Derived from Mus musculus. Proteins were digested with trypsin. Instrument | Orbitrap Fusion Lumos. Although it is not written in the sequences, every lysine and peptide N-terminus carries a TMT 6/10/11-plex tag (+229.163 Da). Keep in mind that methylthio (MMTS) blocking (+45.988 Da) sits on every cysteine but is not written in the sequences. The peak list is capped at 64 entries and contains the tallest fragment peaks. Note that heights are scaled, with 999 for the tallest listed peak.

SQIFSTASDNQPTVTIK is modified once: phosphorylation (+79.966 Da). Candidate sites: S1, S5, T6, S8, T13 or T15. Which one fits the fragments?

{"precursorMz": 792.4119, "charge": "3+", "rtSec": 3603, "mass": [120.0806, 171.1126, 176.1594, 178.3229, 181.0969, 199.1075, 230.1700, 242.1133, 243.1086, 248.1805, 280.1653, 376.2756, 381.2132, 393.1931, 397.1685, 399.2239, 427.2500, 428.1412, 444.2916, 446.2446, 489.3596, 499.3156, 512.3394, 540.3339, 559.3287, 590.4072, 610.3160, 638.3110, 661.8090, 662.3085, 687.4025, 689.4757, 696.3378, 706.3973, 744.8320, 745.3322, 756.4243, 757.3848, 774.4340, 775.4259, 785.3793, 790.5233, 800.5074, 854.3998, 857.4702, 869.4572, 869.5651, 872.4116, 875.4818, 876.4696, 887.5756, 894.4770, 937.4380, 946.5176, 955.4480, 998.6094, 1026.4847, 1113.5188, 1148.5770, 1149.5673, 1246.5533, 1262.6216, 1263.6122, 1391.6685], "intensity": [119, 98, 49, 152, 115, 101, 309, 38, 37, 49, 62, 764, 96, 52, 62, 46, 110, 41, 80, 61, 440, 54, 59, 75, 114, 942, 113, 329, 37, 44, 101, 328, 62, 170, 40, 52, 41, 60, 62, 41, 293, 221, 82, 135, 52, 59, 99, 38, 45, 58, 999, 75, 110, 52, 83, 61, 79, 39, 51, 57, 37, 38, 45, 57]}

The ion evidence from b1 at 397.1685, b3 at 638.3110 and b4 at 785.3793 matches a modified S1 and not a modification on S5. Compatible with b1 at 397.1685, b3 at 638.3110 and b4 at 785.3793: S1. Not compatible: T6. Fits S1, not S8: b1 at 397.1685, b3 at 638.3110 and b4 at 785.3793. Site = S1; peptide = S(ph)QIFSTASDNQPTVTIK.

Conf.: 99%
Peak labels: imm(F) (120.0806), internal PT-CO (171.1126), internal PT-H2O (181.0969), internal PT (199.1075), tag ion (230.1700), internal NQ (243.1086), y1 (376.2756), b1 (397.1685), internal PTVT (399.2239), b2-H3PO4 (427.2500), y6^2 (444.2916), y2 (489.3596), y7-H2O^2 (499.3156), b3-H3PO4 (540.3339), y3 (590.4072), a3 (610.3160), b3 (638.3110), b4-H3PO4 (687.4025), y4 (689.4757), a4 (757.3848), b5-H3PO4 (774.4340), b4 (785.3793), y5 (790.5233), b5-H2O (854.3998), y14^2 (869.4572), y6-H2O (869.5651), b5 (872.4116), b6-H3PO4 (875.4818), y6 (887.5756), b7-H3PO4 (946.5176), b6-H2O (955.4480), y7-NH3 (998.6094), b7-H2O (1026.4847), b8-H2O (1113.5188), b9-H3PO4 (1148.5770), b9 (1246.5533), b10-H3PO4 (1262.6216)